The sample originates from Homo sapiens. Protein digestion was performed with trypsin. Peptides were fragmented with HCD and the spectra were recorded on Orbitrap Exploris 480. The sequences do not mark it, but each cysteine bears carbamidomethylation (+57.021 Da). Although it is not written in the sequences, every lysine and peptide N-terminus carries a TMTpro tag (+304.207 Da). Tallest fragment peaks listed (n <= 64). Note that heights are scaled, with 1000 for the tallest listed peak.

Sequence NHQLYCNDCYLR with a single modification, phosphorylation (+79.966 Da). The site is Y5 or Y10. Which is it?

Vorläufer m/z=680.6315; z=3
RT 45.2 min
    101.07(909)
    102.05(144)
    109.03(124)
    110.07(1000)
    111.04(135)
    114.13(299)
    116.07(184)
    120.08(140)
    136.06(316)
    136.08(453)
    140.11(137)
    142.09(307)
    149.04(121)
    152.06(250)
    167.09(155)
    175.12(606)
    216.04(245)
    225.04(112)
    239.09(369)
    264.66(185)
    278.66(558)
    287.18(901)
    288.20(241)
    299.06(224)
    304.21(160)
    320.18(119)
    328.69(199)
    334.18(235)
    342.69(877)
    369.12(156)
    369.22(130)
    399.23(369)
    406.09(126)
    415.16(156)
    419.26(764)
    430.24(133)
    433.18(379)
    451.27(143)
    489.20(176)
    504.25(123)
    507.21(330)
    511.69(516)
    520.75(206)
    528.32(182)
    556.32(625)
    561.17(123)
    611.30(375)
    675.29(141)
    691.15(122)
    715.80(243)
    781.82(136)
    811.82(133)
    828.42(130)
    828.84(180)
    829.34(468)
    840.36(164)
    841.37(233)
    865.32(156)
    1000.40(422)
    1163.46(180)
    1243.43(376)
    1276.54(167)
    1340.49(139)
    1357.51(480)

NHQLY(ph)CNDCYLR, with Y5 as the site. Evidence: b5++ at 520.75, y4+ at 611.30 and y7+ at 1000.40. Fits Y5. Does not fit Y10.

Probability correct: 0.99
Assignments: 101.07 is imm. Q | 110.07 is imm. H | 136.08 is imm. Y | 175.12 is y1+ | 216.04 is imm. Y(ph) | 278.66 is b2++ | 288.20 is y2+ | 334.18 is b3-NH3++ | 342.69 is b3++ | 399.23 is b4++ | 419.26 is b1+ | 451.27 is y3+ | 520.75 is b5++ | 528.32 is a2+ | 556.32 is b2+ | 611.30 is y4+ | 840.36 is y6+ | 1000.40 is y7+ | 1243.43 is y8+